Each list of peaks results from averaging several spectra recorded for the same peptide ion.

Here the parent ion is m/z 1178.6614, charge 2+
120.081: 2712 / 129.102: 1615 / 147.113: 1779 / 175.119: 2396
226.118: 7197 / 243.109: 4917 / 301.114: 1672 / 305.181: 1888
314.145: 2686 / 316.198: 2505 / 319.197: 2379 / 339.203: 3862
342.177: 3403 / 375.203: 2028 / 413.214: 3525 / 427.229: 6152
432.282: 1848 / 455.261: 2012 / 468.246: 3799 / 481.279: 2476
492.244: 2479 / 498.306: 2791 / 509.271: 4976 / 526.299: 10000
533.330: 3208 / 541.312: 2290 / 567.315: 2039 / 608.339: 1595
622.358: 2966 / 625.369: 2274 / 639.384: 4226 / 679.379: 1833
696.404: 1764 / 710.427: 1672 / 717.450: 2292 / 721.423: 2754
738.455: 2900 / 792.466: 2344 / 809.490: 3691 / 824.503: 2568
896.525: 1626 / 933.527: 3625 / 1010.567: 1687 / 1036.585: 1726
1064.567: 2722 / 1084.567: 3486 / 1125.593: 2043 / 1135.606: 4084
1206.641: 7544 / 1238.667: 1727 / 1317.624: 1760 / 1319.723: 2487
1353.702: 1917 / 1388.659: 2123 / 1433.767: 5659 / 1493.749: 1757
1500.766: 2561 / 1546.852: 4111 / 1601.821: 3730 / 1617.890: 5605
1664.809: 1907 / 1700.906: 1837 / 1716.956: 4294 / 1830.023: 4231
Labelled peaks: [(147.113, "y1"), (319.197, "y3"), (432.282, "y4"), (533.330, "y5"), (717.450, "y7"), (933.527, "y9"), (1064.567, "y10"), (1135.606, "y11"), (1206.641, "y12"), (1319.723, "y13"), (427.229, "b4"), (526.299, "b5"), (639.384, "b6"), (738.455, "b7"), (809.490, "b8"), (129.102, "y1-H2O"), (1700.906, "y17-NH3"), (509.271, "b5-NH3"), (622.358, "b6-NH3"), (721.423, "b7-NH3"), (792.466, "b8-NH3"), (498.306, "a5"), (243.109, "NQ internal"), (314.145, "ANQ internal"), (342.177, "NQV internal"), (413.214, "ANQV internal"), (455.261, "NQVI internal")]
Best match: LANQVIVALN[+0.9840]IAAMSEALTLATK
Match probability: 85%
Could also be: LAN[+0.9840]QVIVALNIAAMSEALTLATK, probability 10%
Calculated monoisotopic mass: 2355.3083 Da
Explained intensity: 48%
Cleavages seen: 15 of 22
Protein match: 2-hydroxy-3-oxopropionate reductase (garR, P0ABQ2)
Location: 171-193
Species: Escherichia coli

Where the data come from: Sample source (organism): Escherichia coli. How were the ions fragmented? By HCD.